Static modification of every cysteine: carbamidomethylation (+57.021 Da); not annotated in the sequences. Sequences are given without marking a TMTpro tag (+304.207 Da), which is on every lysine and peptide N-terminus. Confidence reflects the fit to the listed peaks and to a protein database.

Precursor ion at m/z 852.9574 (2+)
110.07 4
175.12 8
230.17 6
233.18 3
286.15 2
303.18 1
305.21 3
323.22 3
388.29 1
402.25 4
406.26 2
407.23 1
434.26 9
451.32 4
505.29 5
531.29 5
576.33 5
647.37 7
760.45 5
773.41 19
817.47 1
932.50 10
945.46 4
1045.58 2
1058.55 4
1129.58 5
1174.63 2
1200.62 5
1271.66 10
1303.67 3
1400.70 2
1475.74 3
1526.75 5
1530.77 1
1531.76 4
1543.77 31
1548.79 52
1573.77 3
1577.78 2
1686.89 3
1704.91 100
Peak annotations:
175.12 → y(1) +R
303.18 → y(2) +Q
402.25 → y(3) +V
531.29 → y(4) +E
773.41 → y(6) +IE
945.46 → y(8) +GD
1058.55 → y(9) +L
1129.58 → y(10) +A
1200.62 → y(11) +A
1271.66 → y(12) +A
434.26 → b(1) +E
505.29 → b(2) +A
576.33 → b(3) +A
647.37 → b(4) +A
760.45 → b(5) +L
817.47 → b(6) +G
932.50 → b(7) +D
1045.58 → b(8) +I
1174.63 → b(9) +E
1303.67 → b(10) +E
286.15 → y(2)-NH3
406.26 → a(1)
1704.91 → precursor
305.21 → whole tag
Match: EAAALGDIEEVQR, probability 0.99
PTMs: only the fixed ones | Calculated mass: 1703.9015 Da | Mass error: -0.7 ppm | Cleavages seen: 12 of 12 | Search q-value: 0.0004 | Species: Python bivittatus | Neutral mass: 1703.900 Da

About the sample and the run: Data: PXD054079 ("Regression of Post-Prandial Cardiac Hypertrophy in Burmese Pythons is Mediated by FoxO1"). Derived from Python bivittatus. Recorded for this sample: material: heart ventricle tissue; mixed: pooled feeding timepoints (TMT multiplex). Cleaved with trypsin. MS/MS acquired on Q Exactive HF-X. These are deconvoluted peaks, so an ion of higher charge, the precursor included, can appear at its 1+ m/z.